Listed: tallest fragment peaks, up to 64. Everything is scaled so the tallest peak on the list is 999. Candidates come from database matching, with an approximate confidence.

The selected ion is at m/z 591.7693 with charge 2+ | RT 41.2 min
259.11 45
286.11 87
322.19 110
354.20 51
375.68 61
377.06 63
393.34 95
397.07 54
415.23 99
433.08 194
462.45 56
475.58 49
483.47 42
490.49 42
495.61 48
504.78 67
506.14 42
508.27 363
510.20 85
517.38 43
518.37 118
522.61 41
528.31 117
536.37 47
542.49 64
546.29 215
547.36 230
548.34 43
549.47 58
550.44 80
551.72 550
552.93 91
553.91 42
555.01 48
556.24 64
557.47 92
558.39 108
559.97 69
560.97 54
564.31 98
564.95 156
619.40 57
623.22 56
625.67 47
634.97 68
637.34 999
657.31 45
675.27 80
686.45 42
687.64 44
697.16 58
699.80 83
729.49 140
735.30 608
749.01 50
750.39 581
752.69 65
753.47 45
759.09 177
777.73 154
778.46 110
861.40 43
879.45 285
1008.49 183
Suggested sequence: SSEEIES[+27.9949]AFR
Confidence: 90%
Modifications: formylation on S7
Precursor mass error: +3.4 ppm
Matched intensity: 44%
Neutral mass: 1181.524 Da
Interpreted peaks:
259.11 45 ?
286.11 87 b(3)-H2O
322.19 110 y(2)
354.20 51 ?
375.68 61 y(6)^2
377.06 63 ?
393.34 95 y(3)
397.07 54 ?
415.23 99 b(4)-H2O
433.08 194 b(4)
462.45 56 ?
475.58 49 ?
483.47 42 ?
490.49 42 ?
495.61 48 ?
504.78 67 ?
506.14 42 ?
508.27 363 y(4)
510.20 85 ?
517.38 43 ?
518.37 118 ?
522.61 41 ?
528.31 117 b(5)-H2O
536.37 47 ?
542.49 64 ?
546.29 215 b(5)
547.36 230 ?
548.34 43 ?
549.47 58 ?
550.44 80 ?
551.72 550 ?
552.93 91 ?
553.91 42 ?
555.01 48 ?
556.24 64 ?
557.47 92 ?
558.39 108 ?
559.97 69 ?
560.97 54 ?
564.31 98 ?
564.95 156 ?
619.40 57 y(5)-H2O
623.22 56 ?
625.67 47 ?
634.97 68 ?
637.34 999 y(5)
657.31 45 b(6)-H2O
675.27 80 b(6)
686.45 42 ?
687.64 44 ?
697.16 58 ?
699.80 83 ?
729.49 140 ?
735.30 608 ?
749.01 50 ?
750.39 581 y(6)
752.69 65 ?
753.47 45 ?
759.09 177 ?
777.73 154 ?
778.46 110 ?
861.40 43 ?
879.45 285 y(7)
1008.49 183 y(8) or b(9)

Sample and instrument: Organisms in this study: Mus musculus and Rattus norvegicus. Sample conditions: material: brain membrane fraction; treatment: control IgG affinity purification; method: Orbitrap Elite, CID top10. Protease for the digest: trypsin. The experiment used CID for fragmentation. MS2 resolution: low (0.5 m/z tolerance).